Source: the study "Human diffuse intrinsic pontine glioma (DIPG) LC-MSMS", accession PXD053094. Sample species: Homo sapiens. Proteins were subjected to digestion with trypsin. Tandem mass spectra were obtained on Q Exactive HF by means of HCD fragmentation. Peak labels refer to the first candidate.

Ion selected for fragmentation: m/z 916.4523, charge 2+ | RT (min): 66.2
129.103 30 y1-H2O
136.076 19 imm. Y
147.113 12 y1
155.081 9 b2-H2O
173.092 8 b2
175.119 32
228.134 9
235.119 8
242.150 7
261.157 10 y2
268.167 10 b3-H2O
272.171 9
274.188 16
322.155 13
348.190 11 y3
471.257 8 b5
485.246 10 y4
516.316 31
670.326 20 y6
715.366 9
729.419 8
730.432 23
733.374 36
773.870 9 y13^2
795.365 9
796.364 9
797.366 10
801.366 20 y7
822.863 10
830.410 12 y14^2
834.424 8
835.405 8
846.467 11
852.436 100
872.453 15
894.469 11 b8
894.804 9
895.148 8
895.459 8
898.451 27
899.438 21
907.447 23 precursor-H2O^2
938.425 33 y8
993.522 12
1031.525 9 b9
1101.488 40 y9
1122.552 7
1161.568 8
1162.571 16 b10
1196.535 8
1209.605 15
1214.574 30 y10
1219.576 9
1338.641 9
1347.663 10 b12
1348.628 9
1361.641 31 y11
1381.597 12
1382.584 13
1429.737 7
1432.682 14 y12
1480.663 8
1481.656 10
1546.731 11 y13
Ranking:
* ATLNAFLYHMGQHSNK | 99%
PTMs: none | Formula: C81H122N24O23S | Explained intensity: 42% | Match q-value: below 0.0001 | Protein match: ATPase family AAA domain-containing protein 3B (ATAD3B, Q5T9A4) | Protein positions: 431-446 | Taxon: Homo sapiens | Residues whose order the peaks leave open: A1-T2, G11-Q12